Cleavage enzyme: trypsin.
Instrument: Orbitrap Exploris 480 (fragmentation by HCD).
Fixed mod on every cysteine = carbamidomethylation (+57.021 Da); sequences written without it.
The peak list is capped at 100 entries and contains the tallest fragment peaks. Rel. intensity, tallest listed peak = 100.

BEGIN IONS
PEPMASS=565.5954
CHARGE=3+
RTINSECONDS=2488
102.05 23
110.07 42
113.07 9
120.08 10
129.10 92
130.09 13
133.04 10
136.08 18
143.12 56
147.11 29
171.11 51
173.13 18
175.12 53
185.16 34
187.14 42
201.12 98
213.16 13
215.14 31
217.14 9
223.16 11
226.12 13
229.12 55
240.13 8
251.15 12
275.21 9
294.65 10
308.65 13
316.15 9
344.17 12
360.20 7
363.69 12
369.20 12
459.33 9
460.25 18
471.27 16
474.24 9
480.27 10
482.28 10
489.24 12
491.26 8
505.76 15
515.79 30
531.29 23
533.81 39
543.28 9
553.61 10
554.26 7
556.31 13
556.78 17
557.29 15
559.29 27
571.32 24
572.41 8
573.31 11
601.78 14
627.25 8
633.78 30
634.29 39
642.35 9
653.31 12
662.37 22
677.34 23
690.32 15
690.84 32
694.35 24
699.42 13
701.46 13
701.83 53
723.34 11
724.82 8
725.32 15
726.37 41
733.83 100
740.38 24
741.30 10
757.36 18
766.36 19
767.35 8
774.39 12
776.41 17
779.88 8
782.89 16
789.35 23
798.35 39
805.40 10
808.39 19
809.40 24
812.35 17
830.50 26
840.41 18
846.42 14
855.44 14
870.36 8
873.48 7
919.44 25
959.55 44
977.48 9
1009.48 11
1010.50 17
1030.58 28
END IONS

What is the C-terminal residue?
R, that is, arginine.

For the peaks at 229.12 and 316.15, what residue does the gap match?
The step is 87.03; serine (S) has residue mass 87.03 and matches it.

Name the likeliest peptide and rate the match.
VESLCEHNPM[Oxidation]LGHR
Match probability: 0.99

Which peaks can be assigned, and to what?
102.05: immonium E, 110.07: immonium H, 133.04: immonium C(cam), 175.12: y1, 201.12: a2, 229.12: b2, 316.15: b3, 363.69: y6++, 369.20: y3, 482.28: y4, 489.24: y8++, 601.78: y10-CH4SO++, 633.78: y10++, 662.37: y6-CH4SO, 690.32: y11++, 701.83: y12-CH4SO++, 724.82: y12-H2O++, 725.32: y12-NH3++, 726.37: y6, 733.83: y12++, 766.36: y13-CH4SO++, 789.35: y13-H2O++, 798.35: y13++, 840.41: y7, 977.48: y8
Looks chimeric with: KGEDIVNKNYAAVDR, charge 3, m/z 564.63; its peaks: 460.25: y4, 531.29: y5, 543.28: b5, 694.35: y6, 808.39: y7